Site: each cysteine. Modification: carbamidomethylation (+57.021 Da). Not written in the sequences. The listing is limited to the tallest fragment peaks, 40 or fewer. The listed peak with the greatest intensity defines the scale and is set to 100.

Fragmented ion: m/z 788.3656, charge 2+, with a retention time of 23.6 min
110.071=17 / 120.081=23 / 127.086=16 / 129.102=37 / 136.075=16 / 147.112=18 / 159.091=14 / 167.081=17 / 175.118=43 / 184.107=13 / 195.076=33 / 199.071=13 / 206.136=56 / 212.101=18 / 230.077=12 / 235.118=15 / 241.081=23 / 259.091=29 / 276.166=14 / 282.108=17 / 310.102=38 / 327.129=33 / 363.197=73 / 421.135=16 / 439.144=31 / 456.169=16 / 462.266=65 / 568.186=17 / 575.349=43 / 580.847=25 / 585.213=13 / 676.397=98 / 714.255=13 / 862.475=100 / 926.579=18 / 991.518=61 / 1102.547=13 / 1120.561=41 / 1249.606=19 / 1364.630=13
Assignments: 175.118: y1 +R, 276.166: y2 +T, 363.197: y3 +S, 462.266: y4 +V, 575.349: y5 +I, 676.397: y6 +T, 862.475: y7 +W, 991.518: y8 +E, 1120.561: y9 +E, 1249.606: y10 +E, 1364.630: y11 +D, 212.101: b2 +(+26.02)-QG, 327.129: b3 +D, 456.169: b4 +E, 585.213: b5 +E, 714.255: b6 +E, 1102.547: y9-H2O, 195.076: b2-NH3, 310.102: b3-NH3, 439.144: b4-NH3, 568.186: b5-NH3, 127.086: a1, 184.107: a2, 241.081: internal EE-H2O, 259.091: internal EE, 159.091: imm. W
Peptide: (+26.02)-QGDEEEWTIVSTR
Certainty: likely, 70%
Close rivals: none
Observed mass: 1574.717 Da

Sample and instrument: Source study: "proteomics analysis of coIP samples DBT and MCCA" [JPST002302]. The sample analysed here came from Mus musculus. Sample details: genotype: wild type; treatment: anti-MCCA antibody pull-down. Protease for the digest: trypsin. Fragmentation by HCD; spectra measured on Q Exactive.